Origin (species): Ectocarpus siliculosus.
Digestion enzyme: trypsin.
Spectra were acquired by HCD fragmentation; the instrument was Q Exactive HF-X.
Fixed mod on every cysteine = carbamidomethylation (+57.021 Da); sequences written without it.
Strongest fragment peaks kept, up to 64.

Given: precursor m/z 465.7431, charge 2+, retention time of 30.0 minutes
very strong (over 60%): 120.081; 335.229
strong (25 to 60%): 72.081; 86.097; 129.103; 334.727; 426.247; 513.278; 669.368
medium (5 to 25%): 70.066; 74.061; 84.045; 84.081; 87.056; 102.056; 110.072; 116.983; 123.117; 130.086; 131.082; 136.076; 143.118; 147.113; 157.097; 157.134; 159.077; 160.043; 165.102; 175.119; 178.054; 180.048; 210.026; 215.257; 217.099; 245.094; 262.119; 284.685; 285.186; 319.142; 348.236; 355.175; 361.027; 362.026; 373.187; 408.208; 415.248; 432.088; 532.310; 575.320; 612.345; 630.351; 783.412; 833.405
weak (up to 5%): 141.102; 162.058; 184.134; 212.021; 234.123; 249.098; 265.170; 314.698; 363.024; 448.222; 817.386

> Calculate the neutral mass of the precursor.
The neutral mass is 929.472 Da, from (m/z − 1.00728) × 2.

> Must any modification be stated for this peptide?
Nope.

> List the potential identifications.
FNGVSPGPR
Certainty: 99%

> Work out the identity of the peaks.
mz,ion
175.119,y1
426.247,y4
513.278,y5
612.345,y6
669.368,y7
783.412,y8
262.119,b2
319.142,b3
245.094,b2-NH3
234.123,a2
70.066,immonium P
72.081,immonium V
87.056,immonium N
120.081,immonium F

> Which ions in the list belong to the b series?
b2 and b3.

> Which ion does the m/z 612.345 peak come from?
The ion observed at m/z 612.345 is y6. It represents the last 6 residues (VSPGPR), charge 1+.

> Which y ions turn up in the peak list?
y1, y4, y5, y6, y7 and y8.